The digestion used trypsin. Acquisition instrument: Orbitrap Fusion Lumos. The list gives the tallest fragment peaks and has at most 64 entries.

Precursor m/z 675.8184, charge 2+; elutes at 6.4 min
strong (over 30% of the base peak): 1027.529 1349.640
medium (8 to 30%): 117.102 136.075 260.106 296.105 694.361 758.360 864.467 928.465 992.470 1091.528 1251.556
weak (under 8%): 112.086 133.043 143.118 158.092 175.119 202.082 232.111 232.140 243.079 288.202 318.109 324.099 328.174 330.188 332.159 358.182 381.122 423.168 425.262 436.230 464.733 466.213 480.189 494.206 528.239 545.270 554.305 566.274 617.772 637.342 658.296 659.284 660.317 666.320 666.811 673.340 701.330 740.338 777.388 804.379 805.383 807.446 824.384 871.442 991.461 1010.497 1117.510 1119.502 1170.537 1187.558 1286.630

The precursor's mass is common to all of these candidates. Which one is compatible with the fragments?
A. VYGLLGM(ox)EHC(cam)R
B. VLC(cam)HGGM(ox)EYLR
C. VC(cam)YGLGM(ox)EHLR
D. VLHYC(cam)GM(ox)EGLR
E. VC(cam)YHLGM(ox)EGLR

Answer: C

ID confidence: confident, 99%
Annotation: 112.086 is immonium R-NH3, 133.043 is immonium C(cam), 136.075 is immonium Y, 158.092 is y1-NH3, 175.119 is y1, 232.111 is a2, 260.106 is b2, 288.202 is y2, 381.122 is int C(cam)YG, 423.168 is b3, 425.262 is y3, 436.230 is y7++, 464.733 is y8++, 480.189 is b4, 494.206 is int C(cam)YGL, 554.305 is y4, 617.772 is y10-NH3++, 637.342 is y5-CH4SO, 666.811 is prec-H2O++, 694.361 is y6-CH4SO, 758.360 is y6, 807.446 is y7-CH4SO, 864.467 is y8-CH4SO, 871.442 is y7, 928.465 is y8, 1027.529 is y9-CH4SO, 1091.528 is y9, 1187.558 is y10-CH4SO, 1251.556 is y10